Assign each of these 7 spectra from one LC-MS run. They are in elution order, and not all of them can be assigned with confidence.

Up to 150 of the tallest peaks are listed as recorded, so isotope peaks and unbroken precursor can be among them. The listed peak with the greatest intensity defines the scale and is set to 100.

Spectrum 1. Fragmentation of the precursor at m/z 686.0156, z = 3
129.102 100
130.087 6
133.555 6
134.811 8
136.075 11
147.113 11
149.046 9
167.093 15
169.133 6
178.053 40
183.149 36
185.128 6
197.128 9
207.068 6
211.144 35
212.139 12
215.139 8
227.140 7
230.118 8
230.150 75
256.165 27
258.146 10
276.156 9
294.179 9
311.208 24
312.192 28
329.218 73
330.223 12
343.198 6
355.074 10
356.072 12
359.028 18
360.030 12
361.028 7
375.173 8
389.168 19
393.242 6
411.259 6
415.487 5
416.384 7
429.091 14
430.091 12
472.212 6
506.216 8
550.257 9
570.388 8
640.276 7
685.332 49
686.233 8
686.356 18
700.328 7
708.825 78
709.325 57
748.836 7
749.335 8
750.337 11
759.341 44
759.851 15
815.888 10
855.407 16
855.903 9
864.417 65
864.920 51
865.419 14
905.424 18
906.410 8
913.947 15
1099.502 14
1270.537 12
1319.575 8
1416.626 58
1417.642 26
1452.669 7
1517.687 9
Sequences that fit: {"TKVPLTPGYH(cam)GVEQSEEK": "75%"}
Observed mass: 2055.025 Da
Annotation: 147.113 = y1, 276.156 = y2, 749.335 = y6, 375.173 = y6^2+, 905.424 = y8, 1099.502 = y9, 550.257 = y9^2+, 1319.575 = y11, 1416.626 = y12, 708.825 = y12^2+, 1517.687 = y13, 759.341 = y13^2+, 815.888 = y14^2+, 864.417 = y15^2+, 913.947 = y16^2+, 230.150 = b2, 329.218 = b3, 129.102 = y1-H2O, 130.087 = y1-NH3, 258.146 = y2-H2O, 750.337 = y13-H2O^2+, 855.407 = y15-H2O^2+, 212.139 = b2-H2O, 311.208 = b3-H2O, 312.192 = b3-NH3, 169.133 = int VP-CO, 183.149 = int PL-CO, 197.128 = int VP, 211.144 = int PL, 215.139 = int LT, 411.259 = int VPLT, 136.075 = immonium Y, 330.223 = b3 isotope, 709.325 = y12^2+ isotope, 855.903 = y15-H2O^2+ isotope, 864.920 = y15^2+ isotope, 865.419 = y15^2+ 2nd isotope, 1417.642 = y12 isotope

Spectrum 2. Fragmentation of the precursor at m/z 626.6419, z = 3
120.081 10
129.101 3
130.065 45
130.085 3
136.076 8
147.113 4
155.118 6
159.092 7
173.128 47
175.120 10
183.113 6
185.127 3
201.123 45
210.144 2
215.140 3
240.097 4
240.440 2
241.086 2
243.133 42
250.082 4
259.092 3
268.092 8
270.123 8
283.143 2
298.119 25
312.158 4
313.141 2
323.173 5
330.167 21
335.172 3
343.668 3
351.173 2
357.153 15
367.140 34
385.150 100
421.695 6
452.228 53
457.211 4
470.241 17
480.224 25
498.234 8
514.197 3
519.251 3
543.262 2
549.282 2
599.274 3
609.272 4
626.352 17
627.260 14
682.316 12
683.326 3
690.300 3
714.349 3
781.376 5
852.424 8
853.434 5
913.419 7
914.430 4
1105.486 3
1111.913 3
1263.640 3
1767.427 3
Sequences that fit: {"TAHSM(ox)GIQAIAVYSAADR": "40%"}
Observed mass: 1876.904 Da
Annotation: 175.120 = y1, 519.251 = y5, 682.316 = y6, 781.376 = y7, 852.424 = y8, 421.695 = b8^2+, 913.419 = b9, 457.211 = b9^2+, 549.282 = b11^2+, 480.224 = b5-CH4SO, 136.076 = immonium Y, 853.434 = y8 isotope, 914.430 = b9 isotope

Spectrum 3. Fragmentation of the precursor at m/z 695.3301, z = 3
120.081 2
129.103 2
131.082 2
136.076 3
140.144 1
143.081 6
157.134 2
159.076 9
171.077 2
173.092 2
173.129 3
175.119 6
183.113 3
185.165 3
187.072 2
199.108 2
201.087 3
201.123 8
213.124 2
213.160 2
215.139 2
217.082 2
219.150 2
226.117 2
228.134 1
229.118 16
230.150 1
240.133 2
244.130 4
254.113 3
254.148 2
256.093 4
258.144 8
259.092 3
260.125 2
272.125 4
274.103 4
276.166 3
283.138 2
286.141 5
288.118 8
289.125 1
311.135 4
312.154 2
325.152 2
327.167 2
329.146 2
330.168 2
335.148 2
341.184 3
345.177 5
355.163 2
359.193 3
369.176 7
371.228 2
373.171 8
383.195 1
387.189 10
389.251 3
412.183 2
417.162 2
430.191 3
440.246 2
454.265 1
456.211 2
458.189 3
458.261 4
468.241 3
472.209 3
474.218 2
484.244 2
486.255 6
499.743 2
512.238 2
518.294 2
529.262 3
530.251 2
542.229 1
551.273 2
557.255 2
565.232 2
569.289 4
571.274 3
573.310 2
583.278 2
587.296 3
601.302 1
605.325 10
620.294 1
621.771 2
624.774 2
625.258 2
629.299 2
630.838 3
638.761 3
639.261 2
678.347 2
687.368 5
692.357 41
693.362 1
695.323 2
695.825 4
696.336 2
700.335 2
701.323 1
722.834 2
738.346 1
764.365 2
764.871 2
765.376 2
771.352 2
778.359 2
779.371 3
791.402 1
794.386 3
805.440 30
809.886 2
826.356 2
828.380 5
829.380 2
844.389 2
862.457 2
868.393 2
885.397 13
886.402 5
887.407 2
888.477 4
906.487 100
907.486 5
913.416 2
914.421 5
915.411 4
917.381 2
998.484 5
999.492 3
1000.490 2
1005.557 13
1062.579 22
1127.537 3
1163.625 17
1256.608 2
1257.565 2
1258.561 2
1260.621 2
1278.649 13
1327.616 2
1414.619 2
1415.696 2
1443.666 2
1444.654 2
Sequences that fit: {"AATGEVIS(fo)AEELGGAEVHC(cam)R": "25%", "AAT(fo)GEVISAEELGGAEVHC(cam)R": "5%"}
Same sequence; the site is what is uncertain.
Observed mass: 2082.968 Da
Annotation under the best match: 175.119 = y1, 335.148 = y2, 472.209 = y3, 571.274 = y4, 286.141 = y4^2+, 771.352 = y6, 828.380 = y7, 885.397 = y8, 998.484 = y9, 499.743 = y9^2+, 1127.537 = y10, 1327.616 = y12, 778.359 = y14^2+, 143.081 = b2, 244.130 = b3, 430.191 = b5, 529.262 = b6, 1256.608 = b13, 226.117 = b3-H2O, 283.138 = b4-H2O, 412.183 = b5-H2O, 695.323 = p^3+, 829.380 = y7 isotope, 886.402 = y8 isotope, 887.407 = y8 2nd isotope, 999.492 = y9 isotope, 1000.490 = y9 2nd isotope

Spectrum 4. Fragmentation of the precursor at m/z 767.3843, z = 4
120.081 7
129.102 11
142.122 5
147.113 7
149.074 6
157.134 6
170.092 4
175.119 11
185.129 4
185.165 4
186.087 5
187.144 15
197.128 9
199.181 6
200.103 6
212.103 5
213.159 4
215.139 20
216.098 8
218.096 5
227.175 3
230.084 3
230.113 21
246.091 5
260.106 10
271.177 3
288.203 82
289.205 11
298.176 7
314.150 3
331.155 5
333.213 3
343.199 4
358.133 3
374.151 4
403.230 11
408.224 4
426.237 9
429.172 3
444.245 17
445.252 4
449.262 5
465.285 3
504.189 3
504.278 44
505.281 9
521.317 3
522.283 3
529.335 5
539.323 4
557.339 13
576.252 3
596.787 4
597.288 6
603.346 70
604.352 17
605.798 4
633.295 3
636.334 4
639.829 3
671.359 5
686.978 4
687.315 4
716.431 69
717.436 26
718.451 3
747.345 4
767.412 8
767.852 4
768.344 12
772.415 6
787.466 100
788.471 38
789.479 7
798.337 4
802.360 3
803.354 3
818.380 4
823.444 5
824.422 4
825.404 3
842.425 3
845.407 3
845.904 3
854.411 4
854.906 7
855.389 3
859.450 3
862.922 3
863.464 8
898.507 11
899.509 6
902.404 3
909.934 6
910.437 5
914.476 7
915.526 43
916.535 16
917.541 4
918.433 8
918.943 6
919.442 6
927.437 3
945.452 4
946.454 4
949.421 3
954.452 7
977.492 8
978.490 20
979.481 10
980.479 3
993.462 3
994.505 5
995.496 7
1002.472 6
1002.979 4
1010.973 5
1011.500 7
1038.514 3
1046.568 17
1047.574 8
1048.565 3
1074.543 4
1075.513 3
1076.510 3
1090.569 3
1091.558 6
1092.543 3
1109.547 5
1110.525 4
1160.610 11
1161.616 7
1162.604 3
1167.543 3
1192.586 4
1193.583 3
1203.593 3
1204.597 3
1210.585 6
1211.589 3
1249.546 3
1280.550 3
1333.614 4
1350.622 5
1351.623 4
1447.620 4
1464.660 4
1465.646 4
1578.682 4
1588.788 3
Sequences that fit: {"LTTQINTSSQEFKNN(deam)QANMQALVTDLR": "45%", "LTTQINTSSQEFKN(deam)NQANMQALVTDLR": "45%"}
Same sequence; the site is what is uncertain.
Observed mass: 3065.508 Da
Annotation under the best match: 175.119 = y1, 288.203 = y2, 403.230 = y3, 504.278 = y4, 603.346 = y5, 716.431 = y6, 787.466 = y7, 915.526 = y8, 1046.568 = y9, 1160.610 = y10, 1588.788 = y14, 215.139 = b2, 444.245 = b4, 772.415 = b7, 859.450 = b8, 1074.543 = b10, 1203.593 = b11, 854.411 = b15^2+, 1010.973 = b18^2+, 271.177 = y2-NH3, 898.507 = y8-NH3, 449.262 = y8-H2O^2+, 197.128 = b2-H2O, 298.176 = b3-H2O, 426.237 = b4-H2O, 539.323 = b5-H2O, 842.425 = b8-NH3, 845.407 = b15-H2O^2+, 909.934 = b16-NH3^2+, 945.452 = b17-NH3^2+, 1002.472 = b18-NH3^2+, 1167.543 = b21-NH3^2+, 187.144 = a2, 157.134 = int AL-CO, 185.129 = int AL, 185.165 = int LV-CO, 186.087 = int AN, 200.103 = int QA, 212.103 = int TQ-H2O, 213.159 = int LV, 216.098 = int NT, 218.096 = int NM-CO, 230.113 = int TQ, 246.091 = int NM, 260.106 = int MQ, 343.199 = int TQI, 358.133 = int NN(deam)Q, 374.151 = int NMQ, 429.172 = int NN(deam)QA, 120.081 = immonium F, 289.205 = y2 isotope, 445.252 = b4 isotope, 505.281 = y4 isotope, 604.352 = y5 isotope, 717.436 = y6 isotope, 788.471 = y7 isotope, 789.479 = y7 2nd isotope, 845.904 = b15-H2O^2+ isotope, 854.906 = b15^2+ isotope, 899.509 = y8-NH3 isotope, 910.437 = b16-NH3^2+ isotope, 916.535 = y8 isotope, 917.541 = y8 2nd isotope, 1002.979 = b18-NH3^2+ isotope, 1047.574 = y9 isotope, 1161.616 = y10 isotope, 1204.597 = b11 isotope

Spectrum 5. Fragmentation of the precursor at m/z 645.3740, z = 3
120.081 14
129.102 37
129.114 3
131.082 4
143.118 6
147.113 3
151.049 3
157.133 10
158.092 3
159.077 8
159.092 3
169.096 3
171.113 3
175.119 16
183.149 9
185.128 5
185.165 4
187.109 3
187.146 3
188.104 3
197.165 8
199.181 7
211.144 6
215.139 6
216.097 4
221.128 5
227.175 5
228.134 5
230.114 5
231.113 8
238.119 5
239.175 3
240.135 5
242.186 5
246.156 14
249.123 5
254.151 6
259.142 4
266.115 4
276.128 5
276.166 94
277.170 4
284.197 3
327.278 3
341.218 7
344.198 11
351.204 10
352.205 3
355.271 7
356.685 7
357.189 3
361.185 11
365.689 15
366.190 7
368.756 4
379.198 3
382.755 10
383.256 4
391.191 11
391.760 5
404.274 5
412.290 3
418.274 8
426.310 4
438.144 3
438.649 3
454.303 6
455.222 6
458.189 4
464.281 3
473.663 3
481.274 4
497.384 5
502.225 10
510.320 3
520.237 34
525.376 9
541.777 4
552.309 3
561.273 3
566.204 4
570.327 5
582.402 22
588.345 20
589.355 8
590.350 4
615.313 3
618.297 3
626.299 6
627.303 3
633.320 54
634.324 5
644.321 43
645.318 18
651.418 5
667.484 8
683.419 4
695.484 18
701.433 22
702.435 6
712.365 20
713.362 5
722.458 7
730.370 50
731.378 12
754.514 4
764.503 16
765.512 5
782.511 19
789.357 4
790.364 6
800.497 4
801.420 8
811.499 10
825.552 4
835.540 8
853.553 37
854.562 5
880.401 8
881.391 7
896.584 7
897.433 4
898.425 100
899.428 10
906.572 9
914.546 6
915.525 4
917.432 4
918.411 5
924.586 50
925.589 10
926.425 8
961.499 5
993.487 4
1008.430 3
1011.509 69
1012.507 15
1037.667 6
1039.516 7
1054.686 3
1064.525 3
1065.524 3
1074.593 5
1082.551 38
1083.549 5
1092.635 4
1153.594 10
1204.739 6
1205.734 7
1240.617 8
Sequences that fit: not identified
Observed mass: 1933.100 Da

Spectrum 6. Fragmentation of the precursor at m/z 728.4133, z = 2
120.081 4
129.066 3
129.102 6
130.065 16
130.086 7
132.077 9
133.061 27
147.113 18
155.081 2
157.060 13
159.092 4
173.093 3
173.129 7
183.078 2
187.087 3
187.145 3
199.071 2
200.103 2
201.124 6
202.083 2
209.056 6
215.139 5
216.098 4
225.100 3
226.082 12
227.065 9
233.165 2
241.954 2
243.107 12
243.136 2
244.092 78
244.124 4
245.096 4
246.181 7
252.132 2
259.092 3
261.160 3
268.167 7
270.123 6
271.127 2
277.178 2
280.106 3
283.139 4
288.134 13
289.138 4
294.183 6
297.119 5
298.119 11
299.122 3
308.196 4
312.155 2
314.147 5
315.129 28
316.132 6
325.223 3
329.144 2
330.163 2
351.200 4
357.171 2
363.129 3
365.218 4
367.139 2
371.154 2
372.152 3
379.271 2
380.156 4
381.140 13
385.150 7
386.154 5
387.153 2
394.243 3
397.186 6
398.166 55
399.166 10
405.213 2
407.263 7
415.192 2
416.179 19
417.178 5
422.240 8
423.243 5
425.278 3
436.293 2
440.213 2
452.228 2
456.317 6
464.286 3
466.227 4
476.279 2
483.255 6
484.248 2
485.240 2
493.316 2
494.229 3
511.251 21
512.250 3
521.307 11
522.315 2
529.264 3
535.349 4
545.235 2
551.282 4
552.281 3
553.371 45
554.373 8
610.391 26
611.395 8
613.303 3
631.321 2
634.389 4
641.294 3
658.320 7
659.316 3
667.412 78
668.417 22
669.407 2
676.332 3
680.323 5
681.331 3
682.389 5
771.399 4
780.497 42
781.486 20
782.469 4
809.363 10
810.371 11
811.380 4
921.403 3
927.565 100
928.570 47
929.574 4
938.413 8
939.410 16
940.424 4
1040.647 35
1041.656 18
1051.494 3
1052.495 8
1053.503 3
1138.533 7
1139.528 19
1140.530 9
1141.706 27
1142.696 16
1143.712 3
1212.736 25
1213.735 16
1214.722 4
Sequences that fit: {"N(deam)QATIFLGGPPLVK": "95%"}
Observed mass: 1454.812 Da
Annotation: 147.113 = y1, 246.181 = y2, 456.317 = y4, 553.371 = y5, 610.391 = y6, 667.412 = y7, 780.497 = y8, 927.565 = y9, 464.286 = y9^2+, 1040.647 = y10, 1141.706 = y11, 1212.736 = y12, 244.092 = b2, 315.129 = b3, 416.179 = b4, 529.264 = b5, 676.332 = b6, 129.102 = y1-H2O, 130.086 = y1-NH3, 226.082 = b2-H2O, 227.065 = b2-NH3, 297.119 = b3-H2O, 398.166 = b4-H2O, 511.251 = b5-H2O, 658.320 = b6-H2O, 771.399 = b7-H2O, 216.098 = a2, 155.081 = int GP, 173.093 = int AT, 187.145 = int TI-CO, 200.103 = int QA, 215.139 = int TI, 233.165 = int IF-CO, 252.132 = int GPP, 261.160 = int IF, 308.196 = int PPL, 365.218 = int GPPL, 407.263 = int PPLV, 120.081 = immonium F, 245.096 = b2 isotope, 316.132 = b3 isotope, 399.166 = b4-H2O isotope, 417.178 = b4 isotope, 512.250 = b5-H2O isotope, 554.373 = y5 isotope, 611.395 = y6 isotope, 668.417 = y7 isotope, 928.570 = y9 isotope, 929.574 = y9 2nd isotope, 1041.656 = y10 isotope, 1213.735 = y12 isotope

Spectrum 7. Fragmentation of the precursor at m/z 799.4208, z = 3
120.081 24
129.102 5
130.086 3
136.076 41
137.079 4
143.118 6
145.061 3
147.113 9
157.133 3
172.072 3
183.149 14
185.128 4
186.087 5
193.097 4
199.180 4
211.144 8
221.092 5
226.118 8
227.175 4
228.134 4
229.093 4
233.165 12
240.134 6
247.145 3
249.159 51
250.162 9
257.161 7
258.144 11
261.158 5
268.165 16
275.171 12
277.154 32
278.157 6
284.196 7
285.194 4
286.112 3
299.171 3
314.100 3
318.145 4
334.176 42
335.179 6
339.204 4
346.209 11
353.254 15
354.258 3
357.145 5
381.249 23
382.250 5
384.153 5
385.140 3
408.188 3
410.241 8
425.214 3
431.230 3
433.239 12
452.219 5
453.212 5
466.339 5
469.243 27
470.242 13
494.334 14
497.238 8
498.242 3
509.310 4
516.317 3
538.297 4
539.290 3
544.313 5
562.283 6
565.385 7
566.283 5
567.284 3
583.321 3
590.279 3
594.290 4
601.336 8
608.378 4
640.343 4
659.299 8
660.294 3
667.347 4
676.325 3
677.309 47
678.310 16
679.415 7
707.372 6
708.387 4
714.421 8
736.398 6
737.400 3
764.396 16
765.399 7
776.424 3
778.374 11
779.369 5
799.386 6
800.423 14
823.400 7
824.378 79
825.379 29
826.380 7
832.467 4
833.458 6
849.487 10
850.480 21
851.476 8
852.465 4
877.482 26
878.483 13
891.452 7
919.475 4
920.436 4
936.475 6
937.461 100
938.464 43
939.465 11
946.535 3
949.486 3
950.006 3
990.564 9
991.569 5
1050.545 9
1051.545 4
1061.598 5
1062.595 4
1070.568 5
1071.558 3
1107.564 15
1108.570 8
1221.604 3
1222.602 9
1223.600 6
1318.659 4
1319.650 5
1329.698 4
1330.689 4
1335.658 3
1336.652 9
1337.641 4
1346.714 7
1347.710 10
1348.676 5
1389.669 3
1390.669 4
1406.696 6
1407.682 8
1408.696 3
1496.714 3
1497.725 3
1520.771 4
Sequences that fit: {"LYGYPIGIIANNGILFS(fo)ESAQK": "90%"}
Observed mass: 2395.241 Da
Annotation: 147.113 = y1, 275.171 = y2, 346.209 = y3, 433.239 = y4, 562.283 = y5, 677.309 = y6, 824.378 = y7, 937.461 = y8, 1050.545 = y9, 1107.564 = y10, 1221.604 = y11, 1335.658 = y12, 1406.696 = y13, 277.154 = b2, 334.176 = b3, 497.238 = b4, 594.290 = b5, 707.372 = b6, 764.396 = b7, 877.482 = b8, 990.564 = b9, 1061.598 = b10, 1346.714 = b13, 129.102 = y1-H2O, 130.086 = y1-NH3, 257.161 = y2-H2O, 258.144 = y2-NH3, 659.299 = y6-H2O, 920.436 = y8-NH3, 1389.669 = y13-NH3, 1329.698 = b13-NH3, 249.159 = a2, 469.243 = a4, 736.398 = a7, 849.487 = a8, 157.133 = int IA-CO, 172.072 = int NG, 183.149 = int PI-CO, 185.128 = int IA, 186.087 = int AN, 193.097 = int YG-CO, 199.180 = int II-CO, 211.144 = int PI, 221.092 = int YG, 227.175 = int II, 229.093 = int NN, 233.165 = int LF-CO, 261.158 = int LF, 268.165 = int PIG, 284.196 = int IGI, 286.112 = int NNG, 299.171 = int IAN, 318.145 = int GYP, 381.249 = int PIGI, 384.153 = int YGY, 431.230 = int GYPI, 494.334 = int PIGII, 120.081 = immonium F, 136.076 = immonium Y, 137.079 = immonium Y isotope, 250.162 = a2 isotope, 278.157 = b2 isotope, 335.179 = b3 isotope, 382.250 = int PIGI isotope, 498.242 = b4 isotope, 678.310 = y6 isotope, 737.400 = a7 isotope, 765.399 = b7 isotope, 825.379 = y7 isotope, 826.380 = y7 2nd isotope, 878.483 = b8 isotope, 938.464 = y8 isotope, 939.465 = y8 2nd isotope, 991.569 = b9 isotope, 1051.545 = y9 isotope, 1062.595 = b10 isotope, 1108.570 = y10 isotope, 1347.710 = b13 isotope, 1390.669 = y13-NH3 isotope

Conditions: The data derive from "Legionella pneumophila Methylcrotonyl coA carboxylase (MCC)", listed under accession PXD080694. Species listed for the study: Legionella pneumophila subsp. pneumophila and Legionella pneumophila subsp. pneumophila str. Philadelphia 1. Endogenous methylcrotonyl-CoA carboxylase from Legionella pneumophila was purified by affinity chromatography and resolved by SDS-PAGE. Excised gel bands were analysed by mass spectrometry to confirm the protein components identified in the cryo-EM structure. Experimental condition: strain: Philadelphia 1 (ATCC 33152); extract: StrepXT affinity purification, SDS-PAGE gel band. Protein digestion was performed with trypsin. The mass spectrometer used for acquisition was Orbitrap Exploris 240.